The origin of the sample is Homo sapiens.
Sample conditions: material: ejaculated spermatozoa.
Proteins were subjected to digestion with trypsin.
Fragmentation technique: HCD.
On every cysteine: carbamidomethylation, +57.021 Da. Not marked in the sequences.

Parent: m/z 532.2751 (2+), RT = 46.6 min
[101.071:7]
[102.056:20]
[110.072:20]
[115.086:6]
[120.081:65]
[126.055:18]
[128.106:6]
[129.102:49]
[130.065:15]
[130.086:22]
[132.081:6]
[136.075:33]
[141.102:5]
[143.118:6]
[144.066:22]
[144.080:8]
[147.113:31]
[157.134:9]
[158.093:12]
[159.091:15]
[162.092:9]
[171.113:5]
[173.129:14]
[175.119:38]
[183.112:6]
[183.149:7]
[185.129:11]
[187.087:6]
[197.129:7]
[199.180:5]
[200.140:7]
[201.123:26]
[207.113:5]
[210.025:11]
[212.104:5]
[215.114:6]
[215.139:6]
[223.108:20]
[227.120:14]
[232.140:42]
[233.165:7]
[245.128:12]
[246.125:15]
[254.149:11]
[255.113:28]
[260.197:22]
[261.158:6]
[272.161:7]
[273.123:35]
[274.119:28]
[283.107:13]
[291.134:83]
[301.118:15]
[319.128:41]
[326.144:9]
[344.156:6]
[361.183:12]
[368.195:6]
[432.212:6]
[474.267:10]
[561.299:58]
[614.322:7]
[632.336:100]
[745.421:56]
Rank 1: [+42.0106]-EFLASLEGR
How sure: almost certain
Chemical formula: C47H74N12O16
Monoisotopic mass: 1062.5346 Da
Matched intensity: 57%
Bonds covered: 7 of 8
From protein: Outer dynein arm-docking complex subunit 3 (ODAD3, A5D8V7)
Position in protein: 530-538
Precursor neutral mass: 1062.536 Da
Stretches of unproven order: E1-F2
Annotated peaks: [(175.12, "y1"), (232.14, "y2"), (361.18, "y3"), (474.27, "y4"), (561.30, "y5"), (632.34, "y6"), (745.42, "y7"), (319.13, "b2"), (432.21, "b3"), (158.09, "y1-NH3"), (215.11, "y2-NH3"), (344.16, "y3-NH3"), (614.32, "y6-H2O"), (301.12, "b2-H2O"), (144.07, "a1"), (291.13, "a2"), (157.13, "internal LA-CO"), (173.13, "internal SL-CO"), (183.11, "internal SL-H2O"), (185.13, "internal LA"), (201.12, "internal SL"), (233.17, "internal FL-CO"), (254.15, "internal LAS-H2O"), (261.16, "internal FL"), (272.16, "internal LAS"), (102.06, "imm E"), (120.08, "imm F")]